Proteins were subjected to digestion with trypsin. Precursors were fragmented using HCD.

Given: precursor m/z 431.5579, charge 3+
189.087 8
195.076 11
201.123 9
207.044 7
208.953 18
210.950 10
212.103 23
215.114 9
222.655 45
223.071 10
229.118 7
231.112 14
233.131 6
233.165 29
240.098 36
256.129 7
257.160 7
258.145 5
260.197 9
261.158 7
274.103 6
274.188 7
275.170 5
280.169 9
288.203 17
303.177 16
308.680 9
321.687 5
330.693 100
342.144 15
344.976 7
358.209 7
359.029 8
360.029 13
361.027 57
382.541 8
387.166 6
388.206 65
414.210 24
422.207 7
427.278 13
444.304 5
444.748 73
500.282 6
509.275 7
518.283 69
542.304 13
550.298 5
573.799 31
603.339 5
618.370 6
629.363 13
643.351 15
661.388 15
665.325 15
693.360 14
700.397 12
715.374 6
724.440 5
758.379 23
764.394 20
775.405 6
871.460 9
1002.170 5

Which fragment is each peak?
- y2, 288.203
- y3, 444.304
- y3++, 222.655
- y4++, 280.169
- y5++, 330.693
- y6, 775.405
- y6++, 388.206
- y7++, 444.748
- y8++, 518.283
- y3-NH3, 427.278
- y4-NH3, 542.304
- y5-NH3, 643.351
- y5-H2O++, 321.687
- y6-NH3, 758.379
- y7-NH3, 871.460
- y8-H2O++, 509.275
- y9-NH3++, 573.799
- b2-H2O, 240.098
- b3-H2O, 387.166
- internal LD-CO, 201.123
- internal LD, 229.118
- internal FL-CO, 233.165
- internal FL, 261.158

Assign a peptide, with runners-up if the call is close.
- EQFLDTDRLR (0.99)

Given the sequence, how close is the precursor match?
Theoretical m/z 431.5580; mass error -0.1 ppm.

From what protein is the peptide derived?
TonB family protein (CT1583, Q8KC43), residues 23 to 32.

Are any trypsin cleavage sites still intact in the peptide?
Missed cleavages: 1; C-terminal to R8.